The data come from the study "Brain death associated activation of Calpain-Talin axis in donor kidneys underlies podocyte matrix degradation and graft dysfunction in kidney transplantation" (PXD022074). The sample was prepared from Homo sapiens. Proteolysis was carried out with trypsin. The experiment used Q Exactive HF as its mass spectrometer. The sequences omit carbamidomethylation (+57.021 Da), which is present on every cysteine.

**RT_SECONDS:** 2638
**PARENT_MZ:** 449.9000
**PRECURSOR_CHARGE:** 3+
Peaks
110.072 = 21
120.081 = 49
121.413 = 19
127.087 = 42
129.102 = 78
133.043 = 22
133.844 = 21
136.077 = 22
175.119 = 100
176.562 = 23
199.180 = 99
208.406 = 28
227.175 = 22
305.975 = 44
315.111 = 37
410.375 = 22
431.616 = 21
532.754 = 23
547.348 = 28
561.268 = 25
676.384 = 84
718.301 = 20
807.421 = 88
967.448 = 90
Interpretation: LLGPCMEIMKR
Estimated confidence: 90%
Competing matches: none close
PTMs: only the fixed ones
Formula: C57H102N16O15S3
Precursor error: -6.7 ppm
Intensity explained: 60%
Protein match: cAMP-dependent protein kinase type II-beta regulatory subunit (PRKAR2B, P31323)
Protein positions: 384-394
Protein's organism: Homo sapiens
Ion assignments: 175.119 is y1+; 547.348 is y4+; 676.384 is y5+; 807.421 is y6+; 967.448 is y7+; 532.754 is y8++; 561.268 is y9++; 227.175 is b2+; 199.180 is a2+; 315.111 is GPC internal; 133.043 is C(cam) immonium